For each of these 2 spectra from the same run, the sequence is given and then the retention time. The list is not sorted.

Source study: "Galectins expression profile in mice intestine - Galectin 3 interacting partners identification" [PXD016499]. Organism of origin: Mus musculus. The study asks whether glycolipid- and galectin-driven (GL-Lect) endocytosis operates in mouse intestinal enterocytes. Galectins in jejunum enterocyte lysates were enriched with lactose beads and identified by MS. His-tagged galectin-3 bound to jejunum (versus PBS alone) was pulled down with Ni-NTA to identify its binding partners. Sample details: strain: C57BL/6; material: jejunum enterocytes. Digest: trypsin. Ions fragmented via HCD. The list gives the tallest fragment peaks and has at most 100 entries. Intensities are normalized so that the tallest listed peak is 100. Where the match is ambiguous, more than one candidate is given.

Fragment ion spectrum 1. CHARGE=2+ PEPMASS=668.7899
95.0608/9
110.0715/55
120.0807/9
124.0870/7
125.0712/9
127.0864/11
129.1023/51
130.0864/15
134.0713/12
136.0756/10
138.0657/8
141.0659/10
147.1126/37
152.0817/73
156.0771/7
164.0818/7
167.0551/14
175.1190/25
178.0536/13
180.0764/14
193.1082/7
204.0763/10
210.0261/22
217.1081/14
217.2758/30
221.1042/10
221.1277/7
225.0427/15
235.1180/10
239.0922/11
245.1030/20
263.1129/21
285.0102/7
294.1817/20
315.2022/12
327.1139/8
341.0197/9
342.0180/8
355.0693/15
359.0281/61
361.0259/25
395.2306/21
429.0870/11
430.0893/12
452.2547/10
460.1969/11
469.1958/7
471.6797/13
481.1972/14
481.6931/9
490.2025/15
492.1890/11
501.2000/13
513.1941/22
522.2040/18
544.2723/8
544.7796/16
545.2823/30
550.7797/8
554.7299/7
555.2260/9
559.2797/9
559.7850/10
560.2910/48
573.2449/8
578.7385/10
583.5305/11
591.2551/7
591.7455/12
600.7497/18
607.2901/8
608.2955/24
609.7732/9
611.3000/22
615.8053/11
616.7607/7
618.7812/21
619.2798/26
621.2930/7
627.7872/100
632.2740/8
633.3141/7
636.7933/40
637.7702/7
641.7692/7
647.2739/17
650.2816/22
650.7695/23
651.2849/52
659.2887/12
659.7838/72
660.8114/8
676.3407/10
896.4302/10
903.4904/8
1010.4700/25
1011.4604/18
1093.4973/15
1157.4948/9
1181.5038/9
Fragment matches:
mz,ion
110.0715,immonium H
120.0807,immonium F
129.1023,y1-H2O
130.0864,y1-NH3
136.0756,immonium Y
147.1126,y1
152.0817,a1
180.0764,b1
263.1129,b2-CH4SO
294.1817,y2
327.1139,b2
395.2306,y3
471.6797,b8(2+)
513.1941,b9-H2O(2+)
522.2040,b9(2+)
636.7933,prec-CH4SO(2+)
659.7838,prec-H2O(2+)
676.3407,y6
896.4302,y8
1010.4700,y9
1157.4948,y10
Sequences that fit: {"[+42.0106]-HM[+15.9949]NGYGSHTFK": "strong, 90%"}
RT (min): 22.9

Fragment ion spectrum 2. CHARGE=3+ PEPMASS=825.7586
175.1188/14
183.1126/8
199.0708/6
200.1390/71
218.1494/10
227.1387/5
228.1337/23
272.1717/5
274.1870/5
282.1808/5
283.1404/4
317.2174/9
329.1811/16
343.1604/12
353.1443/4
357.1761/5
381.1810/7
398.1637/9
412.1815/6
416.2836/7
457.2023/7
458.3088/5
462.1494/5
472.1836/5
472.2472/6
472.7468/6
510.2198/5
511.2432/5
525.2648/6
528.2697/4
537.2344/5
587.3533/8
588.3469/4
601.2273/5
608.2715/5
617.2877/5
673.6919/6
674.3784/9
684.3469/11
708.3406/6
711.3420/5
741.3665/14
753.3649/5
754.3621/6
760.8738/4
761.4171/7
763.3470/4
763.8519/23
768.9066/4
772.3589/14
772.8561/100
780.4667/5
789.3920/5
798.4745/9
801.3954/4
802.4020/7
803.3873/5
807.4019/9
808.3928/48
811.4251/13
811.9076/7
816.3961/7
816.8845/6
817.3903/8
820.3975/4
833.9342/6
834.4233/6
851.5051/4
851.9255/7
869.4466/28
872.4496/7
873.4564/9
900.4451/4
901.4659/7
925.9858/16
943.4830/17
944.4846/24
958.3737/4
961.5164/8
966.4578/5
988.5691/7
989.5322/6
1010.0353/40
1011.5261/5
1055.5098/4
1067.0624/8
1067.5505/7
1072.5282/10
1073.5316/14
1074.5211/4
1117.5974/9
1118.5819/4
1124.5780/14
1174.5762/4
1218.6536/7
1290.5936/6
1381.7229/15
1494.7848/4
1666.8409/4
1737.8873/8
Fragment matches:
mz,ion
200.1390,a2
218.1494,y2
228.1337,b2
282.1808,PAI internal
283.1404,NPA internal
317.2174,y3
343.1604,b3
357.1761,IAD[+57.0215] internal
398.1637,DNPA internal
416.2836,y4
457.2023,b4
525.2648,PAIAD[+57.0215] internal
537.2344,b5-NH3
608.2715,b6-NH3
780.4667,y7
833.9342,y14(2+)
851.5051,y8
869.4466,y15(2+)
925.9858,y16(2+)
961.5164,y17(2+)
988.5691,y9
1010.0353,y18(2+)
1067.0624,y19(2+)
1117.5974,y10
1124.5780,y20(2+)
1218.6536,y11
1381.7229,y12
1494.7848,y13
1666.8409,y14
1737.8873,y15
Sequences that fit: {"NIDNPAIAD[+57.0215]IYTEHAHQVVVAK": "strong, 90%"}
RT (min): 63.5